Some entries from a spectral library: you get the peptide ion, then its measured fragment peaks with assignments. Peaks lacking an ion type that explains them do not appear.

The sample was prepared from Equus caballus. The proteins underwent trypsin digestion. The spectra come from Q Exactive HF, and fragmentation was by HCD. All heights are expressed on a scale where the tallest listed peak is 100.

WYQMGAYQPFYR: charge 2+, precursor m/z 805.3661
159.09	33	imm. W
175.12	14	y1
232.11	6	internal QM-CO
260.11	10	internal QM
292.13	16	internal YQ
321.16	3	y2-NH3
322.16	59	a2
338.18	5	y2
350.15	22	b2
388.17	3	internal QMGA
461.18	12	b3-NH3
478.21	27	b3
565.28	12	y4-NH3
582.30	66	y4
609.25	3	b4
710.36	18	y5
720.28	4	b6-NH3
796.85	8	p-NH3²⁺
873.43	44	y6
944.46	21	y7
1001.48	100	y8
1132.53	84	y9
1243.56	17	y10-NH3
1260.58	65	y10
1423.64	16	y11
Match confidence: 99%

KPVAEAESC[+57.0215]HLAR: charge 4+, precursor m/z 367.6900
158.09	4	y1-NH3
169.13	10	internal PV-CO
171.11	6	internal VA
173.09	29	internal AE-CO
175.12	33	y1
183.08	9	internal AE-H2O
197.13	12	internal PV
201.09	26	internal AE
209.13	15	b2-NH3
226.15	37	b2
246.16	46	y2
248.07	7	internal SC[+57.0215]
248.65	36	y4²⁺
268.16	18	internal PVA
307.21	37	b3-H2O
308.19	9	b3-NH3
320.16	8	y5-NH3²⁺
325.22	66	b3
328.67	30	y5²⁺
359.24	51	y3
363.18	5	y6-H2O²⁺
372.18	76	y6²⁺
378.25	6	b4-H2O
379.24	8	b4-NH3
385.13	6	internal SC[+57.0215]H
396.26	100	b4
397.21	7	internal PVAE
427.70	98	y7-H2O²⁺
436.71	30	y7²⁺
463.22	5	y8-H2O²⁺
472.22	37	y8²⁺
479.27	5	y4-NH3
496.30	66	y4
507.29	7	b5-H2O
525.30	55	b5
527.74	30	y9-H2O²⁺
596.34	16	b6
656.33	23	y5
743.36	41	y6
854.39	5	y7-H2O
872.40	7	y7
Match confidence: 99%

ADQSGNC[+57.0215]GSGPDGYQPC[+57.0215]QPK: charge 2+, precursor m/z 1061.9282
187.07	3	b2
226.16	5	y2-H2O
244.09	4	internal DQ
244.17	31	y2
258.09	3	internal PC[+57.0215]
315.13	7	b3
354.21	5	y3-H2O
355.20	6	y3-NH3
372.22	5	y3
386.15	18	internal QPC[+57.0215]
402.16	4	b4
419.14	3	internal SGNC[+57.0215]
532.26	5	y4
556.20	4	b6-NH3
573.23	6	b6
612.28	3	y5-NH3
629.31	100	y5
715.24	3	b7-H2O
716.23	4	b7-NH3
733.25	6	b7
740.34	12	y6-NH3
757.37	10	y6
860.30	4	b9-NH3
877.32	3	b9
920.43	4	y7
934.34	3	b10
977.45	19	y8
1146.42	3	b12
1189.53	17	y10
1246.55	26	y11
1333.58	9	y12
1349.48	3	b14-NH3
1390.61	21	y13
1476.56	3	b15-H2O
1477.54	3	b15-NH3
1494.57	4	b15
1533.62	3	y14-NH3
1550.64	11	y14
1664.68	3	y15
1721.70	4	y16
1808.75	3	y17
Match confidence: 99%